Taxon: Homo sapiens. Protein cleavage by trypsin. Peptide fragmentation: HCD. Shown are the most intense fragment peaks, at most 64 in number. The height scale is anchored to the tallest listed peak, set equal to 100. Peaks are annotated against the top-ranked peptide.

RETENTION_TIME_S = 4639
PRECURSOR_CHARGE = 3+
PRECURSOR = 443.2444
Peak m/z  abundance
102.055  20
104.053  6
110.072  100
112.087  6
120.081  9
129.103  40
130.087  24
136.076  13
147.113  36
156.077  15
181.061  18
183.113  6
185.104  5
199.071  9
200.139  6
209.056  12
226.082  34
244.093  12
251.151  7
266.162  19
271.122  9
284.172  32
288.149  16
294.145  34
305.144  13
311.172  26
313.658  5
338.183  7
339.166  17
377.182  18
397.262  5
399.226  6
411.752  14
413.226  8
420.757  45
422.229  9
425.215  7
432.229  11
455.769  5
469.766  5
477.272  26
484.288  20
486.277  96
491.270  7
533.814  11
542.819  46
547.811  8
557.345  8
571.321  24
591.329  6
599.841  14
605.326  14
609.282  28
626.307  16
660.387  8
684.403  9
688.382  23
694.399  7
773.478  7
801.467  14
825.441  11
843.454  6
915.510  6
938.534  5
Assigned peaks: y1 +K 147.113, y2 +H 284.172, y4 +SL 484.288, y5 +S 571.321, y6 +L 684.403, y7++ +R 420.757, y8++ +M 486.277, y9++ +I 542.819, y10++ +N 599.841, b2 +EN 244.093, y1-H2O 129.103, y1-NH3 130.087, y2-H2O 266.162, y7-H2O++ 411.752, y8-H2O++ 477.272, y9-H2O++ 533.814, y10-NH3++ 591.329, b2-H2O 226.082, b3-H2O 339.166, b5-H2O 626.307, b5-H2O++ 313.658, a1 102.055, LH internal 251.151, MR internal 288.149, SLH internal 338.183, SSLH internal 425.215, imm M 104.053, imm H 110.072, imm R-NH3 112.087
Candidate: ENIMRLSSLHK - 99%
Modifications: none